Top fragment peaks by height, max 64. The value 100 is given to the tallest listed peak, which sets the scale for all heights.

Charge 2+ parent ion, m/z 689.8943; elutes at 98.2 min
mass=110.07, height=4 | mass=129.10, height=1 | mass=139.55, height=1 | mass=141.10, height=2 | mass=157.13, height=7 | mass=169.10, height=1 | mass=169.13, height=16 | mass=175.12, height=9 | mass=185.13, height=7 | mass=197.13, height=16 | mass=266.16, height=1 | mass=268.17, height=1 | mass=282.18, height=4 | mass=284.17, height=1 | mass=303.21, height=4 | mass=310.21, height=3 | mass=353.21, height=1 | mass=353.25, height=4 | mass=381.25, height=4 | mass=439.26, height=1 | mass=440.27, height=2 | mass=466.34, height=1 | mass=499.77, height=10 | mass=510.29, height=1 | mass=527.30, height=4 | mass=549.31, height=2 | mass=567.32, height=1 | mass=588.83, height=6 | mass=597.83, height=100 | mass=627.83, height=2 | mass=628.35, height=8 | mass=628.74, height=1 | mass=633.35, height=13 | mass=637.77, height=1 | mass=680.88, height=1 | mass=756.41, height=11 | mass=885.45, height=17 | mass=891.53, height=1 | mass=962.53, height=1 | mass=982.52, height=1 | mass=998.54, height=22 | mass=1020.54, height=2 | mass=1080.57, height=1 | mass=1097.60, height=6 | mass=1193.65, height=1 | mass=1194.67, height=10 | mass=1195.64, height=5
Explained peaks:
  175.12 y1
  303.21 y2
  440.27 y3
  527.30 y4
  628.35 y5
  756.41 y6
  885.45 y7
  998.54 y8
  499.77 y8++
  1097.60 y9
  549.31 y9++
  1194.67 y10
  597.83 y10++
  633.35 y11++
  185.13 b2
  282.18 b3
  381.25 b4
  1080.57 y9-NH3
  588.83 y10-H2O++
  157.13 a2
  353.25 a4
  680.88 precursor-H2O++
  141.10 int. AP-CO
  169.10 int. AP
  169.13 int. PV-CO
  197.13 int. PV
  266.16 int. HK
  268.17 int. APV
  310.21 int. PVI
  439.26 int. PVIE
  567.32 int. PVIEQ
  110.07 H immonium
Rank 1: IAPVIEQTSHKR
Conf.: almost certain
Also possible: none found
Calculated monoisotopic mass: 1377.7728 Da
Error: +0.9 ppm
Bonds covered: 11 of 11
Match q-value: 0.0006
Protein: Beta sliding clamp (dnaN, O25242)
Position in protein: 141-152
Measured neutral mass: 1377.774 Da
Stretches of unproven order: none

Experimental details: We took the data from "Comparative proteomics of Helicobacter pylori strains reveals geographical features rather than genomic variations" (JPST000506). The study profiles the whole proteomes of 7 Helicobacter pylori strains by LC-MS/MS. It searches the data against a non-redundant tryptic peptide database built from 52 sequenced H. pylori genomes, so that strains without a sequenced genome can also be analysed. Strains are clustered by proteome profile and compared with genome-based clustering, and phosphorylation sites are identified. The sample: organism: Helicobacter pylori. Proteins were cut into peptides with trypsin.